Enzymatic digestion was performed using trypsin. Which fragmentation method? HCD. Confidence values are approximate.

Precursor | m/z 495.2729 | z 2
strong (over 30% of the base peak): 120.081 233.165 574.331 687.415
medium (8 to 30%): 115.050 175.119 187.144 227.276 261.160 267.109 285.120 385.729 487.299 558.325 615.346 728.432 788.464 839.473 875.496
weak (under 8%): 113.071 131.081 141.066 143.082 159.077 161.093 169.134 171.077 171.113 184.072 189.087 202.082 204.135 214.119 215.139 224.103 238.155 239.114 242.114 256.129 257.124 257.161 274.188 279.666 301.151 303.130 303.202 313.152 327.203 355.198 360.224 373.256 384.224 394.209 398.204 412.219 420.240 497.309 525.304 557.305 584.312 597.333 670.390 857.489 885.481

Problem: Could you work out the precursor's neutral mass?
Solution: That works out to 988.531 Da: (m/z − 1.00728) × 2.

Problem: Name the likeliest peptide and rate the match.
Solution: (+43.01)-ASTISNVVR
Assignment confidence: 90%

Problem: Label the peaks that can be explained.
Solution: b1 = 115.05 | int(ST-CO) = 161.09 | int(ST-H2O) = 171.08 | y1 = 175.12 | b2-H2O = 184.07 | int(TI-CO) = 187.14 | int(ST) = 189.09 | b2 = 202.08 | int(NV) = 214.12 | int(TI) = 215.14 | y2-NH3 = 257.16 | y2 = 274.19 | b3-H2O = 285.12 | int(SNV) = 301.15 | b3 = 303.13 | y3 = 373.26 | y7-H2O++ = 385.73 | b4-H2O = 398.20 | y4 = 487.30 | y5-NH3 = 557.31 | y5 = 574.33 | y6-NH3 = 670.39 | y6 = 687.42 | y7 = 788.46 | y8-H2O = 857.49 | y8 = 875.50

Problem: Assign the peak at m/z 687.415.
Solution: It is y6 at m/z 687.415: the last 6 residues (ISNVVR), charge 1+.

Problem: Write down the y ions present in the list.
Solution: y1, y2, y3, y4, y5, y6, y7 and y8.